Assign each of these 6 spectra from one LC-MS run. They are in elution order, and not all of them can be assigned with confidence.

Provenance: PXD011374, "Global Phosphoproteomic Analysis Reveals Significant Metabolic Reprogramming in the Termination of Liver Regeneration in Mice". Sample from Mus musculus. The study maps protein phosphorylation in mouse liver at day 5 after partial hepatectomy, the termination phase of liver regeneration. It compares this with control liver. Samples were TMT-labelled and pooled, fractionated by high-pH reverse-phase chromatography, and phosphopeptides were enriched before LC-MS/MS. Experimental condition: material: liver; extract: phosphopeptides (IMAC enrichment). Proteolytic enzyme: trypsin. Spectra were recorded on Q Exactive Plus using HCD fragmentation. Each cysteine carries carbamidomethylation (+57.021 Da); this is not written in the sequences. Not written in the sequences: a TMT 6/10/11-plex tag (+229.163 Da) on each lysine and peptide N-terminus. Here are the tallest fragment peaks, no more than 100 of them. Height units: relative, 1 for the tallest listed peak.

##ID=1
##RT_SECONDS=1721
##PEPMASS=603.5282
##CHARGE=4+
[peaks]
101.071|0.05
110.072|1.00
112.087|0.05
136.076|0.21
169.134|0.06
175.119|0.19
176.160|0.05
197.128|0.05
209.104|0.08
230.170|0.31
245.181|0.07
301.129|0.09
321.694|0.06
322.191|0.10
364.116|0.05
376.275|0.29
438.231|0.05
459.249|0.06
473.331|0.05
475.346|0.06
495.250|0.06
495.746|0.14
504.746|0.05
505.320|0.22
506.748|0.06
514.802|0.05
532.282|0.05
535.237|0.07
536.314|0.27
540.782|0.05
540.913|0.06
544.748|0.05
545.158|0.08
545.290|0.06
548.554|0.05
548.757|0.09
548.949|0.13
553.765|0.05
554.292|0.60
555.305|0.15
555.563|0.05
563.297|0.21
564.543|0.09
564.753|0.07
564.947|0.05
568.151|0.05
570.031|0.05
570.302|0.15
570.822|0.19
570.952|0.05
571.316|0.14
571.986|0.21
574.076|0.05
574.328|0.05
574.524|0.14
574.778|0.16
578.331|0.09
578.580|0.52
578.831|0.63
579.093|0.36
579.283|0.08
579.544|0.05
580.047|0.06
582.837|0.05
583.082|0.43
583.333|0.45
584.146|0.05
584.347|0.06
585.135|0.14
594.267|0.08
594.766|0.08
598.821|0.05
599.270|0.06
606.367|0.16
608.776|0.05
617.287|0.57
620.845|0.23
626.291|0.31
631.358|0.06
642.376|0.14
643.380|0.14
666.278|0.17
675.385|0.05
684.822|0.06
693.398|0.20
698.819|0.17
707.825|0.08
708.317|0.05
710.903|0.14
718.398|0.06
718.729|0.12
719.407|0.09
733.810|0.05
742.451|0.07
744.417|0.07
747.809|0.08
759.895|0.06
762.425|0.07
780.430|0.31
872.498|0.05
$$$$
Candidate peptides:
- RQ(deam)QY(ph)SDQDYHSSTEK: toss-up
- RQQ(deam)Y(ph)SDQDYHSSTEK: long shot
- RQQY(ph)SDQ(deam)DYHSSTEK: long shot
Taxon: Mus musculus
Ion assignments, taking the likeliest candidate: 101.071 -> imm(Q), 110.072 -> imm(H), 112.087 -> imm(R-NH3), 136.076 -> imm(Y), 230.170 -> cleaved tag, 322.191 -> b3^2+, 376.275 -> y1, 459.249 -> y6^2+, 505.320 -> y2, 540.782 -> y7^2+, 599.270 -> p-NH3^4+, 606.367 -> y3, 643.380 -> b3, 666.278 -> b8^2+, 675.385 -> y4-H2O, 693.398 -> y4, 747.809 -> b9^2+, 762.425 -> y5-H2O, 780.430 -> y5

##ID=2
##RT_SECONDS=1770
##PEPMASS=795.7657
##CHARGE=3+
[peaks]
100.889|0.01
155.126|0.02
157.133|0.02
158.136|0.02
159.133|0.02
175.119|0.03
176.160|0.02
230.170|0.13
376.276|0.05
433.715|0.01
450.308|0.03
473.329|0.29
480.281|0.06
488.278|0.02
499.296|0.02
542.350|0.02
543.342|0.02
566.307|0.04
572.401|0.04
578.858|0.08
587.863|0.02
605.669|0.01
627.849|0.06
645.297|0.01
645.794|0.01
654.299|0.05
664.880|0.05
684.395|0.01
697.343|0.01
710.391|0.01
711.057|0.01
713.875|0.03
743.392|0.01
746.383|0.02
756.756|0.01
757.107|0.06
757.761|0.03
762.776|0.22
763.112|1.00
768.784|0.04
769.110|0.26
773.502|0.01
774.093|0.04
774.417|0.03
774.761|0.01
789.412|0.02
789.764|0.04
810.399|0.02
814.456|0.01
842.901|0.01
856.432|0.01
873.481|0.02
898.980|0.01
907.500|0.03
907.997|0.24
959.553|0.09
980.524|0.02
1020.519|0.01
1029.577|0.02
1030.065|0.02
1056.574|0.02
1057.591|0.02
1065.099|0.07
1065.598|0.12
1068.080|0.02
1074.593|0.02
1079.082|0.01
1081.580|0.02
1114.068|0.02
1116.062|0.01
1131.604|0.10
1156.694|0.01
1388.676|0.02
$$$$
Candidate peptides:
- GKEAN(deam)GDAGEKS(ph)PK: very likely
Precursor mass error: -0.3 ppm
Bonds covered: 6 of 13
Taxon: Mus musculus
Ion assignments: 230.170 -> cleaved tag, 376.276 -> y1, 450.308 -> y4-H3PO4^2+, 473.329 -> y2, 480.281 -> b5^2+, 499.296 -> y4^2+, 542.350 -> y3-H3PO4, 543.342 -> y6-H3PO4^2+, 566.307 -> b7^2+, 578.858 -> y7-H3PO4^2+, 627.849 -> y7^2+, 664.880 -> y9-H3PO4^2+, 713.875 -> y9^2+, 763.112 -> p-H3PO4^3+, 789.764 -> p-H2O^3+, 873.481 -> b11^2+, 907.997 -> b12-H3PO4^2+, 959.553 -> b5, 1131.604 -> b7

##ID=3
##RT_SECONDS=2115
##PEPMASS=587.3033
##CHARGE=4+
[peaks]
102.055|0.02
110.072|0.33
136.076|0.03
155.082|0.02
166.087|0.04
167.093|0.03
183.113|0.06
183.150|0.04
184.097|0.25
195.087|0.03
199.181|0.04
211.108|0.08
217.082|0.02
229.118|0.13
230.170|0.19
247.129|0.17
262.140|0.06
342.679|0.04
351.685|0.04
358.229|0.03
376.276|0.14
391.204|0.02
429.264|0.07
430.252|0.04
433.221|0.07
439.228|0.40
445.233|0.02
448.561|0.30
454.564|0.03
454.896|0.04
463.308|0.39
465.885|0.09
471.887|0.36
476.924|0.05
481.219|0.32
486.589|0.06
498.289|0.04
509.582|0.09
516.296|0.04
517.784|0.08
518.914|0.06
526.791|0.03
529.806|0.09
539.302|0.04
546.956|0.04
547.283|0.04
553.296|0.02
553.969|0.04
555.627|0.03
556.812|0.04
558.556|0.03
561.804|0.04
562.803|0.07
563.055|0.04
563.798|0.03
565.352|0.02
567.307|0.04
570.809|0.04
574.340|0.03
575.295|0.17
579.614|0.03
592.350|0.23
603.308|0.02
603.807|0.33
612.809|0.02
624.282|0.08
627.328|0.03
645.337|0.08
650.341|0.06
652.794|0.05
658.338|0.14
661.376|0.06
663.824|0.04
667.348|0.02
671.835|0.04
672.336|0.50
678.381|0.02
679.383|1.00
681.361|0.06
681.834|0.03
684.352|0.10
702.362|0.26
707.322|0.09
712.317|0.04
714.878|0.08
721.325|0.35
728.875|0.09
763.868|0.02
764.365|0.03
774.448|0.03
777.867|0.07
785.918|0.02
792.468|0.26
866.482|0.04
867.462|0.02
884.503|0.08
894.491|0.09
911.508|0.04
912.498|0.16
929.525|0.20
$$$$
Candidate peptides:
- AEHLRES(ph)N(deam)GHLISESK: very likely
Precursor mass error: +2.5 ppm
Bonds covered: 10 of 15
Taxon: Mus musculus
Ion assignments: 102.055 -> imm(E), 110.072 -> imm(H), 167.093 -> GH-CO internal, 195.087 -> GH internal, 217.082 -> SE internal, 230.170 -> cleaved tag, 376.276 -> y1, 430.252 -> b2, 463.308 -> y2, 481.219 -> b10^3+, 517.784 -> b7-H3PO4^2+, 518.914 -> b11^3+, 562.803 -> p-H3PO4^4+, 563.055 -> p-H3PO4^4+ 13C, 567.307 -> b3, 574.340 -> y3-H2O, 575.295 -> b8-H3PO4^2+, 592.350 -> y3, 603.807 -> b9-H3PO4^2+, 624.282 -> b8^2+, 652.794 -> b9^2+, 661.376 -> y4-H2O, 672.336 -> b10-H3PO4^2+, 679.383 -> y4, 712.317 -> b10-H2O^2+, 721.325 -> b10^2+, 728.875 -> b11-H3PO4^2+, 777.867 -> b11^2+, 792.468 -> y5

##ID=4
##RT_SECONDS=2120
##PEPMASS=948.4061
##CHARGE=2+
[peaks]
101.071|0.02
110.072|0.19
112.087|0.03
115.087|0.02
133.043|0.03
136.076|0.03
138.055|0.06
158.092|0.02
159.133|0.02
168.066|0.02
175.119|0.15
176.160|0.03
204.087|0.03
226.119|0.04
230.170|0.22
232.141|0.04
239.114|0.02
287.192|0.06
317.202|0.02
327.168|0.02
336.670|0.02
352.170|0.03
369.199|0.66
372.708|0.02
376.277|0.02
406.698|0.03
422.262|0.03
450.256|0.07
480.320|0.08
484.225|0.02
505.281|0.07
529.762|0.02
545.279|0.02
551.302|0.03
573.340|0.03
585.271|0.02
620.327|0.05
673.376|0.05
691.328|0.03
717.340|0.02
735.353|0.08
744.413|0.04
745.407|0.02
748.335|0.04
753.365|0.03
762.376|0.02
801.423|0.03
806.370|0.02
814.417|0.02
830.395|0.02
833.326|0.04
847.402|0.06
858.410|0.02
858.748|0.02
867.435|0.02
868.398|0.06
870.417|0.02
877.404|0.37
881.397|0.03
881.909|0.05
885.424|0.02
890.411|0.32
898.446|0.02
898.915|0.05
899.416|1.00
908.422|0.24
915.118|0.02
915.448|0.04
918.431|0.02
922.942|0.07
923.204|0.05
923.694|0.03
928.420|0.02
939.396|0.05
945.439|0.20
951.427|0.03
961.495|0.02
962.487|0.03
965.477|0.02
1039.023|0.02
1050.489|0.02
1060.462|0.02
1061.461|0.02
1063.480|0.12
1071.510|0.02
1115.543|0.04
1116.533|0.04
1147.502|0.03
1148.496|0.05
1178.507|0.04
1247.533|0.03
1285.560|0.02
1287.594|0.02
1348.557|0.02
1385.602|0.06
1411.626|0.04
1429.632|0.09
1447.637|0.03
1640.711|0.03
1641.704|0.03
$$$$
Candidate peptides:
- GYTS(ph)DSEVYTDHGR: near certain
Precursor mass error: +2.1 ppm
Bonds covered: 12 of 13
Taxon: Mus musculus
Ion assignments: 110.072 -> imm(H), 112.087 -> imm(R-NH3), 136.076 -> imm(Y), 158.092 -> y1-NH3, 175.119 -> y1, 230.170 -> cleaved tag, 232.141 -> y2, 287.192 -> b1, 352.170 -> y3-NH3, 369.199 -> y3, 422.262 -> a2, 450.256 -> b2, 484.225 -> y4, 551.302 -> b3, 585.271 -> y5, 620.327 -> b4-H3PO4, 735.353 -> b5-H3PO4, 748.335 -> y6, 833.326 -> b5, 847.402 -> y7, 899.416 -> p-H3PO4^2+, 939.396 -> p-H2O^2+, 951.427 -> b7-H3PO4, 1050.489 -> b8-H3PO4, 1063.480 -> y9, 1178.507 -> y10, 1247.533 -> y11-H3PO4, 1429.632 -> b11-H3PO4

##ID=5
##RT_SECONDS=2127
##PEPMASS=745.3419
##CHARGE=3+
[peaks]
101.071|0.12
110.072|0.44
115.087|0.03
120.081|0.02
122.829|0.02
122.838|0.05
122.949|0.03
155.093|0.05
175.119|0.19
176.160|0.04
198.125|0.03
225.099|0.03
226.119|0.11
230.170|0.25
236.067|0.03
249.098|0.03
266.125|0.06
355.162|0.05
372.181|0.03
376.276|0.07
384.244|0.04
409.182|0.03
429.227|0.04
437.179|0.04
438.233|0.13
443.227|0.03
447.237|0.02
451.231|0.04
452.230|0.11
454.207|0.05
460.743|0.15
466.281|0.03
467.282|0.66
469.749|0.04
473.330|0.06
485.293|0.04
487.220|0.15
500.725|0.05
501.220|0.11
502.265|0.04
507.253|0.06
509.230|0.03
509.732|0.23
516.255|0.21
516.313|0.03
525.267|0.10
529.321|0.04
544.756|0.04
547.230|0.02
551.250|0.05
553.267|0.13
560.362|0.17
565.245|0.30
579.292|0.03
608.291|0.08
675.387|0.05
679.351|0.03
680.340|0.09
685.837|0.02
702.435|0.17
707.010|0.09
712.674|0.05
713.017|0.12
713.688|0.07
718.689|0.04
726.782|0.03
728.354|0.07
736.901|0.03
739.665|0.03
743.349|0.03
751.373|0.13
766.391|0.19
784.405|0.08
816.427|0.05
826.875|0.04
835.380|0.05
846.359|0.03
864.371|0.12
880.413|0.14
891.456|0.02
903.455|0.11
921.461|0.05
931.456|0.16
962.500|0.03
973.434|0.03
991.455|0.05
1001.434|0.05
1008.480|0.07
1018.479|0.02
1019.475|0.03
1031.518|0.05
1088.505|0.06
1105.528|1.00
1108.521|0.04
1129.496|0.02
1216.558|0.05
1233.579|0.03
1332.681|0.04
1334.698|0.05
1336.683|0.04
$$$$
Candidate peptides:
- PGT(ph)PSDHQPQEATQFER: near certain
Precursor mass error: +1.6 ppm
Bonds covered: 13 of 16
Taxon: Mus musculus
Ion assignments: 101.071 -> imm(Q), 110.072 -> imm(H), 120.081 -> imm(F), 175.119 -> y1, 226.119 -> y3^2+, 230.170 -> cleaved tag, 266.125 -> HQ internal, 355.162 -> PQE internal, 384.244 -> b2, 437.179 -> PSDH internal, 451.231 -> y3, 452.230 -> b7-H3PO4^2+, 467.282 -> b3-H3PO4, 501.220 -> b7^2+, 516.255 -> b8-H3PO4^2+, 544.756 -> y9-NH3^2+, 553.267 -> y9^2+, 565.245 -> b8^2+, 579.292 -> y4, 608.291 -> y10-H2O^2+, 680.340 -> y5, 685.837 -> y11^2+, 712.674 -> p-H3PO4^3+, 739.665 -> p-NH3^3+, 743.349 -> y12^2+, 751.373 -> y6, 766.391 -> b6-H3PO4, 826.875 -> y14-NH3^2+, 835.380 -> y14^2+, 846.359 -> b6-H2O, 864.371 -> b6, 880.413 -> y7, 903.455 -> b7-H3PO4, 973.434 -> a7, 991.455 -> y8-NH3, 1001.434 -> b7, 1008.480 -> y8, 1031.518 -> b8-H3PO4, 1088.505 -> y9-NH3, 1105.528 -> y9, 1129.496 -> b8, 1216.558 -> y10-NH3, 1233.579 -> y10

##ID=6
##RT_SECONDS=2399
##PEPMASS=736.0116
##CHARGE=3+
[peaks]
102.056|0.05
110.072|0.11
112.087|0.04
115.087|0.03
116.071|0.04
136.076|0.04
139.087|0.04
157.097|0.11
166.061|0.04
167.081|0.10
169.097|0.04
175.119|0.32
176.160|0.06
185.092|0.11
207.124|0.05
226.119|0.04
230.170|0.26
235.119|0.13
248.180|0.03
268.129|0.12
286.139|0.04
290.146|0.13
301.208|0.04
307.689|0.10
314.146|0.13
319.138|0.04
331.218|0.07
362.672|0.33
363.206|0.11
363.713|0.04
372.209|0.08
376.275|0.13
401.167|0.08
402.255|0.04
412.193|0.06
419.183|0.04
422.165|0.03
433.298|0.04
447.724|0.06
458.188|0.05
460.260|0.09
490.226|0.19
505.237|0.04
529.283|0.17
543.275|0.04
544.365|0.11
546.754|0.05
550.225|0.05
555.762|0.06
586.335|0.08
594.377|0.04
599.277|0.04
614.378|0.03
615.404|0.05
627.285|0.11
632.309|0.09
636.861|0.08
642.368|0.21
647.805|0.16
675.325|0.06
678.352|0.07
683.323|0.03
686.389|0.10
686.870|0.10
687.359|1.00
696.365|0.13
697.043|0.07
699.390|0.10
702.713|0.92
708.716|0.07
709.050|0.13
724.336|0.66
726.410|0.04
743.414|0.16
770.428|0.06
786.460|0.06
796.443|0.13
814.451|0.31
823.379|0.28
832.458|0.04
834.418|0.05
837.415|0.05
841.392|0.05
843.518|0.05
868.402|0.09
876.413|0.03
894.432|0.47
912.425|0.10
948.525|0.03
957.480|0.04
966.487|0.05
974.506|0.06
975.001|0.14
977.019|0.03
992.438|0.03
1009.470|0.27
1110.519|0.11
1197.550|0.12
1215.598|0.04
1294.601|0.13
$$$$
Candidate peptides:
- TES(ph)LTAPSTN(deam)GLPHAEDR: very likely
Precursor mass error: -1.1 ppm
Bonds covered: 14 of 17
Taxon: Mus musculus
Ion assignments: 102.056 -> imm(E), 110.072 -> imm(H), 112.087 -> imm(R-NH3), 157.097 -> PS-CO internal, 167.081 -> PS-H2O internal, 169.097 -> AP internal, 175.119 -> y1, 185.092 -> PS internal, 207.124 -> PH-CO internal, 230.170 -> cleaved tag, 235.119 -> PH internal, 268.129 -> PST-H2O internal, 286.139 -> PST internal, 290.146 -> y2, 314.146 -> y5^2+, 331.218 -> b1, 362.672 -> y6^2+, 401.167 -> PSTN(deam) internal, 447.724 -> y8^2+, 458.188 -> PSTN(deam)G internal, 460.260 -> b2, 490.226 -> y4, 505.237 -> y9^2+, 529.283 -> b3-H3PO4, 546.754 -> y10-H2O^2+, 550.225 -> PHAED internal, 555.762 -> y10^2+, 599.277 -> y11^2+, 627.285 -> y5, 642.368 -> b4-H3PO4, 647.805 -> y12^2+, 683.323 -> y13^2+, 724.336 -> y6, 743.414 -> b5-H3PO4, 814.451 -> b6-H3PO4, 823.379 -> b5-H2O, 837.415 -> y7, 841.392 -> b5, 912.425 -> b6, 992.438 -> y9-NH3, 1009.470 -> b7, 1110.519 -> y10, 1197.550 -> b9, 1294.601 -> y12